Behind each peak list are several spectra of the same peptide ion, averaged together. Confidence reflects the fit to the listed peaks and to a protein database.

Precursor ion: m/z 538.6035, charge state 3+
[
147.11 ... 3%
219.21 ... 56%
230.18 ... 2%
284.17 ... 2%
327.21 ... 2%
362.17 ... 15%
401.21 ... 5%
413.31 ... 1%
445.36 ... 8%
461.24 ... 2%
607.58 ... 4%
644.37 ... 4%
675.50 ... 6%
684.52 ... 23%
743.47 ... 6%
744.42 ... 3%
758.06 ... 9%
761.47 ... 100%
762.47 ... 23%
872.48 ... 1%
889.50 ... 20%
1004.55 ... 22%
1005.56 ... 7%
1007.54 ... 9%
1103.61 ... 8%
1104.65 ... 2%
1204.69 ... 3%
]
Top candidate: VFYTVDKPSTDWR, 99%
PTMs: none
Calculated mass: 1612.7886 Da
Share of listed intensity explained: 84%
Residues the ladder does not order: P8-R13
Peak identities: 219.21 is a2; 445.36 is y7++; 675.50 is y11-H2O++; 684.52 is y11++; 743.47 is y6-H2O; 758.06 is y12++; 761.47 is y6; 762.47 is y6 isotope; 889.50 is y7; 1004.55 is y8; 1005.56 is y8 isotope; 1103.61 is y9; 1104.65 is y9 isotope; 1204.69 is y10

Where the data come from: Source organism: Zea mays. Ions fragmented via HCD. Low-resolution MS/MS; allow 0.5 m/z on fragment masses.